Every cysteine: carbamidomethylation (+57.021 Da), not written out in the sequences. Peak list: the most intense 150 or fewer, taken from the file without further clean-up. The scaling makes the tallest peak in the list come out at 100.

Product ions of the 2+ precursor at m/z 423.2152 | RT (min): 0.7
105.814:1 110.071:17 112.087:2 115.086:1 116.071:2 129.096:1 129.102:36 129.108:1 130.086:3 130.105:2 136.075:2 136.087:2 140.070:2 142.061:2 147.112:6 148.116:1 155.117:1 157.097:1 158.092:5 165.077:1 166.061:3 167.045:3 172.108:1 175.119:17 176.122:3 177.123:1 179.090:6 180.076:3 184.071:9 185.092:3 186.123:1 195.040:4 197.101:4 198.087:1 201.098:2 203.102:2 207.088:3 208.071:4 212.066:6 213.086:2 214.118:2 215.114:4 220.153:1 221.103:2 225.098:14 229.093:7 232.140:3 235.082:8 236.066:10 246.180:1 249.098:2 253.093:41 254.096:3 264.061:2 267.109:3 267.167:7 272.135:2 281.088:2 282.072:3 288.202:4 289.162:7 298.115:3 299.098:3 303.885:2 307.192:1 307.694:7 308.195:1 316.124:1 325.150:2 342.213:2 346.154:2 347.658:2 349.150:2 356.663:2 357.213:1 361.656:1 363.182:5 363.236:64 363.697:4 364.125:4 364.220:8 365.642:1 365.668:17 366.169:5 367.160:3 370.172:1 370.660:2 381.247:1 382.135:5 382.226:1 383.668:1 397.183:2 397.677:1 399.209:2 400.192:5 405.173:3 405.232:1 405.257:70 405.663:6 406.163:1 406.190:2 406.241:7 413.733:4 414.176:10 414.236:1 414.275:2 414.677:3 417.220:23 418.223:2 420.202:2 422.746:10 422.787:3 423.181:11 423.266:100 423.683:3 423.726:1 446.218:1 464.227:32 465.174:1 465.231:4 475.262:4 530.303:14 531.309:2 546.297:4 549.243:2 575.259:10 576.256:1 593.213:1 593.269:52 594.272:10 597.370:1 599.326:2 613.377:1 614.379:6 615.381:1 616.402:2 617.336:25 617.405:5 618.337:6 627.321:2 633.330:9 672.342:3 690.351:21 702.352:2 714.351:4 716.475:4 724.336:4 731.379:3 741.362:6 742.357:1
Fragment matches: 175.119 y1, 289.162 y2, 417.220 y3, 530.303 y4, 617.336 y5, 731.379 y6, 229.093 b2, 316.124 b3, 158.092 y1-NH3, 272.135 y2-NH3, 399.209 y3-H2O, 400.192 y3-NH3, 599.326 y5-H2O, 714.351 y6-NH3, 212.066 b2-NH3, 298.115 b3-H2O, 299.098 b3-NH3, 201.098 a2, 112.087 imm R-NH3, 176.122 y1+i, 418.223 y3+i, 531.309 y4+i, 618.337 y5+i
What it could be:
- NNSIQNR [confident, 99%]
Elemental formula: C32H56N14O13
Calculated monoisotopic mass: 844.4151 Da
Precursor error: +0.8 ppm
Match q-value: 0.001
Order not fixed by the main ion series: none
Another precursor seems to contribute: DHETMGR [z=2] - 232.140 y2, 253.093 b2, 363.182 y3, 382.135 b3, 464.227 y4, 593.269 y5

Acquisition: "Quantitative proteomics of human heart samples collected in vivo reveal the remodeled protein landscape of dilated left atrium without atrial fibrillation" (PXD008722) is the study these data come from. The sample was sourced from Homo sapiens. The digestion used trypsin. Fragmentation was carried out by HCD, with Q Exactive as the instrument.